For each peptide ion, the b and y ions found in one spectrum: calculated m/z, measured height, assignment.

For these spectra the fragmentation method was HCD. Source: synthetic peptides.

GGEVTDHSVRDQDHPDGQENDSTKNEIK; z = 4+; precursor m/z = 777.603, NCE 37
115.050 : 439 [b2]
147.113 : 461 [y1]
244.093 : 999 [b3]
260.197 : 381 [y2]
343.161 : 91 [b4]
389.239 : 63 [y3]
410.232 : 62 [y7^2+]
444.209 : 62 [b5]
503.282 : 229 [y4]
524.767 : 51 [y9^2+]
577.265 : 96 [b11^2+]
582.587 : 36 [b16^3+]
631.377 : 159 [y5]
644.281 : 65 [b18^3+]
681.828 : 58 [y12^2+]
696.295 : 85 [b7]
698.808 : 293 [b13^2+]
732.425 : 115 [y6]
763.651 : 51 [b21^3+]
767.337 : 198 [b14^2+]
787.868 : 187 [y14^2+]
819.457 : 214 [y7]
826.345 : 57 [b23^3+]
873.377 : 89 [b16^2+]
922.417 : 113 [y24^3+]
934.484 : 147 [y8]
965.917 : 142 [b18^2+]
1030.439 : 47 [b19^2+]
1048.527 : 113 [y9]
1144.974 : 64 [b21^2+]
1153.523 : 139 [b11]
1177.570 : 73 [y10]
1362.650 : 85 [y12]
1396.609 : 160 [b13]
1477.677 : 57 [y13]
1533.668 : 66 [b14]
1574.729 : 50 [y14]

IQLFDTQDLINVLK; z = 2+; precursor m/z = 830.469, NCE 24
147.113 : 56 [y1]
242.150 : 999 [b2]
260.197 : 120 [y2]
355.234 : 440 [b3]
359.265 : 46 [y3]
471.785 : 1 [y8^2+]
473.308 : 195 [y4]
502.302 : 72 [b4]
522.308 : 3 [y9^2+]
579.822 : 3 [y10^2+]
586.392 : 72 [y5]
617.329 : 59 [b5]
653.356 : 21 [y11^2+]
699.476 : 53 [y6]
709.898 : 115 [y12^2+]
718.377 : 28 [b6]
773.927 : 97 [y13^2+]
814.503 : 110 [y7]
846.436 : 21 [b7]
942.562 : 95 [y8]
961.463 : 26 [b8]
1043.609 : 160 [y9]
1074.547 : 36 [b9]
1158.636 : 342 [y10]
1187.631 : 35 [b10]
1301.674 : 13 [b11]
1305.705 : 475 [y11]
1400.742 : 49 [b12]
1418.789 : 612 [y12]
1513.826 : 13 [b13]
1546.848 : 5 [y13]

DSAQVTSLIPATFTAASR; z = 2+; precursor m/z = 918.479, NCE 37
175.119 : 104 [y1]
203.066 : 101 [b2]
262.151 : 26 [y2]
274.103 : 73 [b3]
333.188 : 28 [y3]
402.162 : 197 [b4]
404.225 : 37 [y4]
501.230 : 84 [b5]
505.273 : 46 [y5]
602.278 : 24 [b6]
652.341 : 46 [y6]
753.389 : 24 [y7]
802.394 : 10 [b8]
824.426 : 15 [y8]
921.479 : 999 [y9]
1034.563 : 307 [y10]
1147.647 : 123 [y11]
1234.679 : 195 [y12]
1335.727 : 337 [y13]
1434.795 : 92 [y14]

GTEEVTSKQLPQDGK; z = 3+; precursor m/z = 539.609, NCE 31
147.113 : 31 [y1]
159.076 : 237 [b2]
204.134 : 227 [y2]
272.640 : 127 [y5^2+]
288.119 : 29 [b3]
319.161 : 124 [y3]
329.182 : 10 [y6^2+]
417.162 : 42 [b4]
447.220 : 40 [y4]
457.259 : 61 [y8^2+]
500.775 : 72 [y9^2+]
516.230 : 32 [b5]
544.273 : 999 [y5]
551.299 : 308 [y10^2+]
600.833 : 256 [y11^2+]
657.357 : 179 [y6]
665.354 : 327 [y12^2+]
729.875 : 568 [y13^2+]
785.415 : 123 [y7]
832.405 : 17 [b8]
913.510 : 29 [y8]
960.463 : 110 [b9]
1000.542 : 57 [y9]
1073.547 : 12 [b10]
1101.590 : 49 [y10]

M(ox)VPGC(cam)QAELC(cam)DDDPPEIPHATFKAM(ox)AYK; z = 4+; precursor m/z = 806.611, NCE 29
147.113 : 49 [y1]
243.132 : 18 [y6^3+]
247.111 : 142 [b2]
310.176 : 40 [y2]
540.613 : 36 [y14^3+]
561.216 : 35 [b5]
572.964 : 321 [y15^3+]
599.286 : 31 [y5]
640.826 : 110 [y11^2+]
689.275 : 100 [b6]
697.368 : 66 [y12^2+]
741.335 : 34 [y19^3+]
760.312 : 110 [b7]
761.890 : 36 [y13^2+]
810.416 : 296 [y14^2+]
858.943 : 999 [y15^2+]
889.354 : 256 [b8]
916.456 : 54 [y16^2+]
973.969 : 43 [y17^2+]
975.497 : 85 [y8]
1002.438 : 140 [b9]
1031.483 : 61 [y18^2+]
1111.498 : 33 [y19^2+]
1280.646 : 147 [y11]

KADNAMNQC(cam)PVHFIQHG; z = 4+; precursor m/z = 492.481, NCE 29
200.139 : 27 [b2]
213.098 : 274 [y2]
250.627 : 16 [b5^2+]
301.158 : 12 [y5^2+]
315.166 : 49 [b3]
341.157 : 58 [y3]
365.512 : 20 [y9^3+]
369.688 : 145 [y6^2+]
373.169 : 42 [b7^2+]
408.198 : 19 [y10^3+]
419.222 : 59 [y7^2+]
429.209 : 239 [b4]
437.198 : 56 [b8^2+]
454.241 : 84 [y4]
467.748 : 460 [y8^2+]
500.246 : 999 [b5]
513.571 : 17 [y13^3+]
547.764 : 377 [y9^2+]
601.309 : 145 [y5]
611.793 : 112 [y10^2+]
615.274 : 28 [b11^2+]
631.287 : 189 [b6]
631.295 : 189 [b16^3+]
668.814 : 457 [y11^2+]
734.335 : 43 [y12^2+]
738.368 : 154 [y6]
745.330 : 50 [b7]
837.437 : 36 [y7]
934.489 : 200 [y8]
1094.520 : 38 [y9]